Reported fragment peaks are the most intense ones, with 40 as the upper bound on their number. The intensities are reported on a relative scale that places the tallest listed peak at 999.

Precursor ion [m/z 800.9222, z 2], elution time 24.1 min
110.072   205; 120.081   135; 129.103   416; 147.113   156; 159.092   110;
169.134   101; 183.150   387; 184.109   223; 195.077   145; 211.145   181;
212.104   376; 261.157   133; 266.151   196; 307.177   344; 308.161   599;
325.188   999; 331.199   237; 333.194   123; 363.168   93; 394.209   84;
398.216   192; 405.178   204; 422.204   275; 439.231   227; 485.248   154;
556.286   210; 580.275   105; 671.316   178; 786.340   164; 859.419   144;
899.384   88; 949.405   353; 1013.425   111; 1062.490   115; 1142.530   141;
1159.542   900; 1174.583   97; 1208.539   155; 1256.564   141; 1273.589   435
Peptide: KQAVMAIGVDEQPSK (90%)
Modifications: none
Theoretical neutral mass: 1599.8290 Da
Share of listed intensity explained: 11%
Bond coverage: 4 of 14
Neutral mass: 1599.830 Da
Stretches of unproven order: K1-V4, M5-I7, G8-Q12, P13-S14
Fragment matches:
- y1-H2O, 129.103
- y1, 147.113
- y3, 331.199
- y8, 859.419
- y11, 1174.583

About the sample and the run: Digestion protease: trypsin. Fragmentation = HCD.